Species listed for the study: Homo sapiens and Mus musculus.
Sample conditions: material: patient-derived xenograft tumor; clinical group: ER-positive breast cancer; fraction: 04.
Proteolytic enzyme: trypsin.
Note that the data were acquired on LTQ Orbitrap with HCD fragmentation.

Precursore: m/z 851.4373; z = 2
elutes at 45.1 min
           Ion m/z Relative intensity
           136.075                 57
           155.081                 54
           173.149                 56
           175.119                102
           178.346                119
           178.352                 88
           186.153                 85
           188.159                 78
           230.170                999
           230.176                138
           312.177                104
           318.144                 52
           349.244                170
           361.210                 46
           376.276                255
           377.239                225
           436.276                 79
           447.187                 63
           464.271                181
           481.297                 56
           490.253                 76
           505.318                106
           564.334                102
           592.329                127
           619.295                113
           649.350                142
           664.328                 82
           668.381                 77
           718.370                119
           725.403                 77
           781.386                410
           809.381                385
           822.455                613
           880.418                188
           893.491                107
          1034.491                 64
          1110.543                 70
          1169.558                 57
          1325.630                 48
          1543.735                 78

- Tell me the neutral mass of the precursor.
  Take the m/z, subtract 1.00728, multiply what remains by 2, and you get 1700.860 Da.

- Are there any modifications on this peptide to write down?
  Yes. Modification(s): a TMT 6/10/11-plex tag on the N-terminus, carbamidomethylation on C5 and a TMT 6/10/11-plex tag on K11.

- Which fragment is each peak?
  136.075: immonium Y | 155.081: internal-PG | 230.170: tag ion | 318.144: internal-PGY | 349.244: a1 | 376.276: y1 | 377.239: b1 | 436.276: a2 | 447.187: internal-PGYE | 464.271: b2 | 505.318: y2 | 564.334: a3 | 592.329: b3 | 649.350: b4 | 668.381: y3 | 725.403: y4 | 781.386: a5 | 809.381: b5 | 822.455: y5 | 880.418: b6 | 893.491: y6 | 1034.491: b8 | 1110.543: y8 | 1325.630: y10

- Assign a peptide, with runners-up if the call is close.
  - [+229.1629]-FSQGC[+57.0215]APGYEK[+229.1629] [99%]

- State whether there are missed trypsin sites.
  No, none.

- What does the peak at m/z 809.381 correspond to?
  The annotation at m/z 809.381 is b5, which stands for the first 5 residues (FSQGC), charge 1+.

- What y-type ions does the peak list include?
  y1, y2, y3, y4, y5, y6, y8 and y10.

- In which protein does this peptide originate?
  Serotransferrin (Tf, Q921I1, Mus musculus), residues 502 to 512; it is shared, with other genes numbering 1.